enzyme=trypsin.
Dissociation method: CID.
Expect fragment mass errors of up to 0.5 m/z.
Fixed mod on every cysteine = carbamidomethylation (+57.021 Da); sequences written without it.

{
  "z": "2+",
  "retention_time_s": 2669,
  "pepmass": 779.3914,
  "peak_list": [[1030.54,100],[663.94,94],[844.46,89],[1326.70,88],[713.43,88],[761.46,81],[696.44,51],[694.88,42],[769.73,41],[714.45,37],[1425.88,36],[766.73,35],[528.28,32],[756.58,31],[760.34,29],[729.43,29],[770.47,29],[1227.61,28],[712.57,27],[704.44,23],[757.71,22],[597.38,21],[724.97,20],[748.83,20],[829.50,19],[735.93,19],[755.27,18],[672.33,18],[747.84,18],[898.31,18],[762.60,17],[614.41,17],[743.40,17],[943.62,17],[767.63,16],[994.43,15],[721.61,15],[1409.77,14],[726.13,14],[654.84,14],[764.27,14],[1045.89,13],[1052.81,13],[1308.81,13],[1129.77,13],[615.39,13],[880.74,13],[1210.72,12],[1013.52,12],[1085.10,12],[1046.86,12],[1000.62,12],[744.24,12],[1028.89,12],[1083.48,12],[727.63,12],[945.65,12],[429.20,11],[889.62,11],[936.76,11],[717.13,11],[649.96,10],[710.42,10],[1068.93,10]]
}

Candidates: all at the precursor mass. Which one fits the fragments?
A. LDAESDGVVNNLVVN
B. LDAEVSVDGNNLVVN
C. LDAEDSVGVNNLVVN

Candidate B, LDAEVSVDGNNLVVN. How many b and y ions does each candidate match? 7 for A, 15 for B and 7 for C.

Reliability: 99%
Identified fragments: b4 = 429.20 | b5 = 528.28 | b6-H2O = 597.38 | b6 = 615.39 | y6 = 672.33 | b7-H2O = 696.44 | y7 = 729.43 | p-H2O++ = 770.47 | b8 = 829.50 | y8 = 844.46 | y9 = 943.62 | b10 = 1000.62 | y10-NH3 = 1013.52 | y10 = 1030.54 | y11 = 1129.77 | b12 = 1227.61 | b13 = 1326.70 | b14 = 1425.88